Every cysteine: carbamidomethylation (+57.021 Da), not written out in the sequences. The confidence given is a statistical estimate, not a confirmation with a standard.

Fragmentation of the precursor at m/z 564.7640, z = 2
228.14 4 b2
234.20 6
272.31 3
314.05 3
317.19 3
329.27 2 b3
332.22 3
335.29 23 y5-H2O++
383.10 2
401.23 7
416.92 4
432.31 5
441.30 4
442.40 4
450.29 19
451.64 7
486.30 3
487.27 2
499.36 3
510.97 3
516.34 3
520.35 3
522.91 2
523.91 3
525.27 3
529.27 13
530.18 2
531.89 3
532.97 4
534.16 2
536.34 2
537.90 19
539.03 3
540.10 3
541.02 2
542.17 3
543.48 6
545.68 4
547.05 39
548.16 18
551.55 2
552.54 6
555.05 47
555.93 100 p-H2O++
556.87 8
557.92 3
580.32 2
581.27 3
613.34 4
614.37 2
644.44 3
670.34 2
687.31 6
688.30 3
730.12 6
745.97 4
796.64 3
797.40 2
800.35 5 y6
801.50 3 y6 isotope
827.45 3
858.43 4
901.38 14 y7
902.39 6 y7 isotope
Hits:
  LNTIM[+15.9949]DYDK, strong, 90%
Modifications: oxidation on M5
Chemical formula: C48H77N11O18S
Precursor error: -3.0 ppm
Share of listed intensity explained: 32%
Bond coverage: 2 of 8
Measured neutral mass: 1127.513 Da
Order taken from the database: L1-N2, I4-K9

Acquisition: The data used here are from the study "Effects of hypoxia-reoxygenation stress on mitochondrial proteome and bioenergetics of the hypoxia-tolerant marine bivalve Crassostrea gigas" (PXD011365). Material from Magallana gigas was analysed. Sample details: material: gill mitochondria; extract: phosphoprotein-enriched mitochondrial proteins. Proteins were proteolysed with trypsin. Expect fragment mass errors of up to 0.5 m/z.